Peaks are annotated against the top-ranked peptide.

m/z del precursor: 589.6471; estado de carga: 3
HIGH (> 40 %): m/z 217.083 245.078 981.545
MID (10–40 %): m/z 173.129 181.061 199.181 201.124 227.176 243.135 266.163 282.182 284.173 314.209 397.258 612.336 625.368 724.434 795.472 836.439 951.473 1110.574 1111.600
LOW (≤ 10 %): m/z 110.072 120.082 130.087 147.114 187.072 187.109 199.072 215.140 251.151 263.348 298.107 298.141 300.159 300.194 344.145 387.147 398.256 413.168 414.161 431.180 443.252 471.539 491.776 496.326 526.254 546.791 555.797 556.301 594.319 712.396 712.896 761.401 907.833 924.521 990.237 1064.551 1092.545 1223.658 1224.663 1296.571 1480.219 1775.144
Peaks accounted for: 147.114 y(1) | 284.173 y(2) | 397.258 y(3) | 496.326 y(4) | 625.368 y(5) | 724.434 y(6) | 795.472 y(7) | 924.521 y(8) | 981.545 y(9) | 1110.574 y(10) | 555.797 y(10)^2 | 1223.658 y(11) | 612.336 y(11)^2 | 712.396 y(13)^2 | 245.078 b(2) | 344.145 b(3) | 431.180 b(4) | 130.087 y(1)-NH3 | 266.163 y(2)-H2O | 546.791 y(10)-H2O^2 | 413.168 b(4)-H2O | 526.254 b(5)-H2O | 217.083 a(2) | 173.129 SL-CO internal | 187.072 EG internal | 187.109 VS internal | 199.181 LL-CO internal | 201.124 SL internal | 215.140 LE-CO internal | 227.176 LL internal | 243.135 LE internal | 251.151 IH internal | 282.182 VSL-H2O internal | 300.159 LEG internal | 300.194 VSL internal | 314.209 SLL internal | 443.252 SLLE internal | 110.072 imm. H | 556.301 y(10)^2+i | 712.896 y(13)^2+i | 1224.663 y(11)+i
Proposed peptide: DEVSLLEGEAVEVIHK [0.99]
Modified residues: none
Calculated monoisotopic mass: 1765.9098 Da
Precursor error: +5.5 ppm
Bond coverage: 14 of 15
Neutral mass: 1765.919 Da

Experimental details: Biological source: Homo sapiens. The method of fragmentation was HCD.